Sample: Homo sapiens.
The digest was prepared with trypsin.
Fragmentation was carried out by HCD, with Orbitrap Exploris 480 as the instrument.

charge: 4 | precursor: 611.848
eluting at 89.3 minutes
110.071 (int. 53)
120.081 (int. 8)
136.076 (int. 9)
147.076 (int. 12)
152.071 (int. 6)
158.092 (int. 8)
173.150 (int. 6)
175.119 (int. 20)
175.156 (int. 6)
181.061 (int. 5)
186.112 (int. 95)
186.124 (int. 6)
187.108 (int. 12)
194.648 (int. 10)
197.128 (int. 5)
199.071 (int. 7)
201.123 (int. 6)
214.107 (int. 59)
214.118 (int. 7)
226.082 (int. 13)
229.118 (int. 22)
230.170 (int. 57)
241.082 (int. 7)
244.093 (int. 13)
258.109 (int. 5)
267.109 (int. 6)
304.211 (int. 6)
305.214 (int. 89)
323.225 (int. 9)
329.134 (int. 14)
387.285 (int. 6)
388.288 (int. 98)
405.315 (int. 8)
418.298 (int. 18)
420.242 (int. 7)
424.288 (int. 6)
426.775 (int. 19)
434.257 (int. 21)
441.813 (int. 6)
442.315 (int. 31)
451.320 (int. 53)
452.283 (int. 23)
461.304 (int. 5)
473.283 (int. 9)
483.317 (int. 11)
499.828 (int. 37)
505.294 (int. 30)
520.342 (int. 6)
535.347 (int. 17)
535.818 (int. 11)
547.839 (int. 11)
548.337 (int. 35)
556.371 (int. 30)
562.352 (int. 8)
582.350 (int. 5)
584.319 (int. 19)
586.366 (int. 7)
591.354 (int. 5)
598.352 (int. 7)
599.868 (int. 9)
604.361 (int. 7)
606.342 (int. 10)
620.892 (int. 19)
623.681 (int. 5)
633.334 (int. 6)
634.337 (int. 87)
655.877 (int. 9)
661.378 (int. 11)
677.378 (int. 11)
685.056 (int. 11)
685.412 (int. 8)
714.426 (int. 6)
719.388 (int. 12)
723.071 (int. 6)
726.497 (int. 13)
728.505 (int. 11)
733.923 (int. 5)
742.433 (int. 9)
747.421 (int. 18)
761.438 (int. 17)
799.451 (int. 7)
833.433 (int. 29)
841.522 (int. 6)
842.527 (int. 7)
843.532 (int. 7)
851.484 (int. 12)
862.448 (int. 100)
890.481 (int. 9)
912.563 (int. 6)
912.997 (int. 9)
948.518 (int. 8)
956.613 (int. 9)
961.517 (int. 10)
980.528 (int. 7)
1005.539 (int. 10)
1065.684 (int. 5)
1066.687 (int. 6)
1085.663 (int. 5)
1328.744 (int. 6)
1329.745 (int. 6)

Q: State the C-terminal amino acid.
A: Lysine, written K.

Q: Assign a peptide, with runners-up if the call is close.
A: (tmtpro)-EAELDVNEELDK(tmtpro)K(tmtpro)
P(correct): 0.99

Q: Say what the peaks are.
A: 862.448 b5, 305.214 whole tag, 634.337 b3, 451.320 y1, 499.828 y3^2, 442.315 y2^2, 505.294 b2, 556.371 y4^2, 434.257 b1, 620.892 y5^2, 747.421 b4, 961.517 b6, 606.342 a3, 742.433 y7^2, 685.412 y6^2, 733.923 y7-17^2

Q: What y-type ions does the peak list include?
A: y1, y2, y3, y4, y5, y6 and y7.

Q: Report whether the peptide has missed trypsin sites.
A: Cleavage was missed after K12, for a total of 1.